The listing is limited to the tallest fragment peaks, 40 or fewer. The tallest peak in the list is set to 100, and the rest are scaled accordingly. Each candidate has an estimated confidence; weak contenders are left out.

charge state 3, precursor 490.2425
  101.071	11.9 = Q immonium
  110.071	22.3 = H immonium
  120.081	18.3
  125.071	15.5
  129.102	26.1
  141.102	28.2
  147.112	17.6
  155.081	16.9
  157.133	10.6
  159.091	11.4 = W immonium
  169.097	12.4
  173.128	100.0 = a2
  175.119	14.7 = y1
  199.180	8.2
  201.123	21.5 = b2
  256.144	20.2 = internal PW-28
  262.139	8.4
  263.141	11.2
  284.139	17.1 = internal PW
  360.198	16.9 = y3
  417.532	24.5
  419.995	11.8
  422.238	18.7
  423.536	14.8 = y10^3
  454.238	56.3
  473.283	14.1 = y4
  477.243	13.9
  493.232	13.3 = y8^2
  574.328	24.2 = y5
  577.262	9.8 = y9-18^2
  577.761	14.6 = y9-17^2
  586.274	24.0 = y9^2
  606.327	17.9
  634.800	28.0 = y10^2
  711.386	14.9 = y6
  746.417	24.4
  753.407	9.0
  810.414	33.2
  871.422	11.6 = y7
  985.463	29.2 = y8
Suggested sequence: TVPWNC(cam)HTIQGR (firm)
Chemical formula: C63H97N21O18S
Calculated mass: 1467.7041 Da
Share of listed intensity explained: 53%
Protein match: Dynein axonemal assembly factor 19 (DNAAF19, Q8IW40)
Position in protein: 70-81
Organism: Homo sapiens
Observed mass: 1467.706 Da
Order not shown by the fragments: T1-V2, Q10-G11

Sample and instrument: Material from Homo sapiens was analysed. The sample: material: ejaculated spermatozoa. Proteins were proteolysed with trypsin. Fragmentation was done with HCD.